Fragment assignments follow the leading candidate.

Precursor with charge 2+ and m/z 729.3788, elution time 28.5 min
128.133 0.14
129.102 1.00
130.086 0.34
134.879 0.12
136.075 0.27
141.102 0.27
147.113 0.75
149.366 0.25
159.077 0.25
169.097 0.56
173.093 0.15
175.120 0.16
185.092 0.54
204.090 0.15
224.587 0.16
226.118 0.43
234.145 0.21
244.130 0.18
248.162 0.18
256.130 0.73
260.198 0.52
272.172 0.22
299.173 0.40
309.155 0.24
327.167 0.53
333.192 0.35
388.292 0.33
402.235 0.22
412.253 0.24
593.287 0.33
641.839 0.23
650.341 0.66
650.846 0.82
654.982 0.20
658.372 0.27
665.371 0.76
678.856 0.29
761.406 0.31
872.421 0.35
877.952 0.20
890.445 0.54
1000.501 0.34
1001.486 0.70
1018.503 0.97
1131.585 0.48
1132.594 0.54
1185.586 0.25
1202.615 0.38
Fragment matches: 147.113 is y1, 260.198 is y2, 388.292 is y3, 761.406 is y6, 890.445 is y7, 1018.503 is y8, 1131.585 is y9, 1202.615 is y10, 650.341 is y11++, 678.856 is y12++, 159.077 is b2, 256.130 is b3, 327.167 is b4, 129.102 is y1-H2O, 130.086 is y1-NH3, 1000.501 is y8-H2O, 1001.486 is y8-NH3, 641.839 is y11-NH3++, 309.155 is b4-H2O, 299.173 is a4, 141.102 is PA-CO internal, 169.097 is PA internal, 226.118 is GPA internal, 244.130 is N[Deamidated]K internal, 650.846 is y11++ 13C, 1132.594 is y9 13C
Assignment: TGPALQEEEN[Deamidated]KIK (confidence 0.95)
Modifications: deamidation on N10
Matched intensity: 69%
Bond coverage: 10 of 12
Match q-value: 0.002
Observed mass: 1456.743 Da
Stretches of unproven order: E8-N10

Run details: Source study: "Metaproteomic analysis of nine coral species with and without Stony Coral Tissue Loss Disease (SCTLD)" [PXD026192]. Conditions of this sample: organism: Pseudodiploria clivosa; material: coral nubbin (tissue with skeleton). Peptides were generated by digestion with trypsin. Instrument for these spectra: Orbitrap Fusion Lumos.